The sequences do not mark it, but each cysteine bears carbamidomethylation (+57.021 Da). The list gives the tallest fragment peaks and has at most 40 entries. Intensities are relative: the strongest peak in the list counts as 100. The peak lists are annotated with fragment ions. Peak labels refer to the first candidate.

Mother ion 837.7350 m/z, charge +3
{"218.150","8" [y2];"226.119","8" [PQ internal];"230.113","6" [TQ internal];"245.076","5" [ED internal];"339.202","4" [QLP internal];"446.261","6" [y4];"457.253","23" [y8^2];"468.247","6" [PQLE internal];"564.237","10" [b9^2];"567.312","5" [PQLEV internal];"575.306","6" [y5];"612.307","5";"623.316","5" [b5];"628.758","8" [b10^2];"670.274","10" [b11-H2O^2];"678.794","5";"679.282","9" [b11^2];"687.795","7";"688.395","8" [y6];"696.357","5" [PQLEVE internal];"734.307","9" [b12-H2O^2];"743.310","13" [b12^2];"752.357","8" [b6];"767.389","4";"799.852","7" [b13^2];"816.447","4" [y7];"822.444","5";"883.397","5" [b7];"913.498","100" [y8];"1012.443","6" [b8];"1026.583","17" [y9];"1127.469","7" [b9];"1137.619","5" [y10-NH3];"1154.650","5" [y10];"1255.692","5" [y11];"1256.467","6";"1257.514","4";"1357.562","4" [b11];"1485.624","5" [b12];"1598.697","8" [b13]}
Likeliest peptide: HKDLEEMEDETQLPQLEVEAK (0.99)
PTMs: none
Calculated monoisotopic mass: 2510.1846 Da
Mass error: -0.6 ppm
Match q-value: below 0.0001
Residues whose order the peaks leave open: H1-E5, V18-E19, A20-K21

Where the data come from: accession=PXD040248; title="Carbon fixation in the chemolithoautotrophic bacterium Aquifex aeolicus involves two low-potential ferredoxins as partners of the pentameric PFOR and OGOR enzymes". This sample is of Aquifex aeolicus origin. Sample details: strain: VF5; material: cells; medium: SME mineral medium with thiosulfate under H2/CO2; time: late exponential phase; extract: total protein extract (5% SDS), S-Trap digestion. Proteins were cut into peptides with trypsin. Spectra from Q Exactive, fragmentation method HCD.